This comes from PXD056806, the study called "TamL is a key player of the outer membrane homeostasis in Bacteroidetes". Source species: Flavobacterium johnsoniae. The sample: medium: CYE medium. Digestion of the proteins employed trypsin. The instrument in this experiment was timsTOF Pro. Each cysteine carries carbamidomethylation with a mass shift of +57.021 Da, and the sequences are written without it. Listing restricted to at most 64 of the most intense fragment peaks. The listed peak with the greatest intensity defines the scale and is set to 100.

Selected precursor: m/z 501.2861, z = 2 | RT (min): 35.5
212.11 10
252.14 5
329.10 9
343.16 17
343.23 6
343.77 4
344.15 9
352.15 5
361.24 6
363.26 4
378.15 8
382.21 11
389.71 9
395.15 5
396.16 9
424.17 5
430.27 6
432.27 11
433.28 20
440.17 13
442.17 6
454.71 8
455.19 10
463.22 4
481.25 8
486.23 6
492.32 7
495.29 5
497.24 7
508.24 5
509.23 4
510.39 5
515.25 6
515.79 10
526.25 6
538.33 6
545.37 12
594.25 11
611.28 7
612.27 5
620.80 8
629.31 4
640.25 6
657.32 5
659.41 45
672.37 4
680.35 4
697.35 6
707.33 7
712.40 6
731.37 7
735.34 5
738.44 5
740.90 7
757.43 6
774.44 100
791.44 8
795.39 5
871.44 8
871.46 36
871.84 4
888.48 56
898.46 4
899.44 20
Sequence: LNDNIATLK (almost certain)
Modifications: none
Chemical formula: C43H76N12O15
Cleavages seen: 5 of 8
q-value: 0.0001
Protein match: DUF4421 domain-containing protein (SAMN05444388_108129, A0A1M5RFH8)
Neutral mass: 1000.558 Da
Stretches of unproven order: I5-A6, T7-K9
Annotated peaks:
212.11 10 unassigned
252.14 5 unassigned
329.10 9 unassigned
343.16 17 b3
343.23 6 y3-18
343.77 4 unassigned
344.15 9 unassigned
352.15 5 unassigned
361.24 6 y3
363.26 4 unassigned
378.15 8 unassigned
382.21 11 unassigned
389.71 9 unassigned
395.15 5 unassigned
396.16 9 unassigned
424.17 5 unassigned
430.27 6 unassigned
432.27 11 unassigned
433.28 20 unassigned
440.17 13 unassigned
442.17 6 unassigned
454.71 8 unassigned
455.19 10 unassigned
463.22 4 unassigned
481.25 8 unassigned
486.23 6 unassigned
492.32 7 unassigned
495.29 5 unassigned
497.24 7 unassigned
508.24 5 unassigned
509.23 4 unassigned
510.39 5 unassigned
515.25 6 unassigned
515.79 10 unassigned
526.25 6 unassigned
538.33 6 unassigned
545.37 12 y5
594.25 11 unassigned
611.28 7 unassigned
612.27 5 unassigned
620.80 8 unassigned
629.31 4 unassigned
640.25 6 unassigned
657.32 5 unassigned
659.41 45 y6
672.37 4 unassigned
680.35 4 unassigned
697.35 6 unassigned
707.33 7 unassigned
712.40 6 unassigned
731.37 7 unassigned
735.34 5 unassigned
738.44 5 unassigned
740.90 7 unassigned
757.43 6 unassigned
774.44 100 y7
791.44 8 unassigned
795.39 5 unassigned
871.44 8 unassigned
871.46 36 y8-17
871.84 4 unassigned
888.48 56 y8
898.46 4 unassigned
899.44 20 unassigned